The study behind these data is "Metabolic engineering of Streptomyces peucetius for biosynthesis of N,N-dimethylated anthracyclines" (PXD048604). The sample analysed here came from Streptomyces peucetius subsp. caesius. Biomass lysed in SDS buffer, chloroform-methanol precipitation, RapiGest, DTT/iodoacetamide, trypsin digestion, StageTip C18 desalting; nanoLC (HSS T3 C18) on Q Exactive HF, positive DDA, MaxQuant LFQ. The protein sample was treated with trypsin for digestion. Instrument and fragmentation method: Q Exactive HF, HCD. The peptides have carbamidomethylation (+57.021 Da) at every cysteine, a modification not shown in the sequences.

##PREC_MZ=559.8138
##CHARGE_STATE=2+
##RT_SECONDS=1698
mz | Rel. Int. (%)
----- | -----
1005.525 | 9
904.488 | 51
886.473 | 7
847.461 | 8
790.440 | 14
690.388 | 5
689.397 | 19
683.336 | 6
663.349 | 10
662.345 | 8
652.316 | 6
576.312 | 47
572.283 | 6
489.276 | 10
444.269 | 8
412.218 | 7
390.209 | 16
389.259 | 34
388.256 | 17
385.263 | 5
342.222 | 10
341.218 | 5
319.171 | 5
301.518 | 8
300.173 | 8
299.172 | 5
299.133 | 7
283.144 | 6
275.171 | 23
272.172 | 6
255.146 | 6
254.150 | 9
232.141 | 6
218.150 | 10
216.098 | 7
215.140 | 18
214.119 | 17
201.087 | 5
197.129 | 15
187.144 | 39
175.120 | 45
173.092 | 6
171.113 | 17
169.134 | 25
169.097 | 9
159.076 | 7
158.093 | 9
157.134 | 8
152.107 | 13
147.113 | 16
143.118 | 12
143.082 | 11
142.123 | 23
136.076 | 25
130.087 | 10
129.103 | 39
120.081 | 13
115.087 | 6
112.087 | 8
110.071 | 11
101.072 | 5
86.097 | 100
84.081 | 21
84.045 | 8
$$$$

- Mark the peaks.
  y1 175.120
y2 232.141
y3 319.171
y4 390.209
y5 489.276
y6 576.312
y7 689.397
y8 790.440
y9 847.461
y10 904.488
y11 1005.525
b2 215.140
y1-NH3 158.093
y10-H2O 886.473
b2-H2O 197.129
b3-H2O 254.150
b5-H2O 412.218
a2 187.144
internal VA-CO 143.118
internal TG 159.076
internal VA 171.113
internal TGG 216.098
imm(L/I) 86.097
imm(R-NH3) 112.087

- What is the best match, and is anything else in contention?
  LTGGTISVASGR
Confidence in the match: secure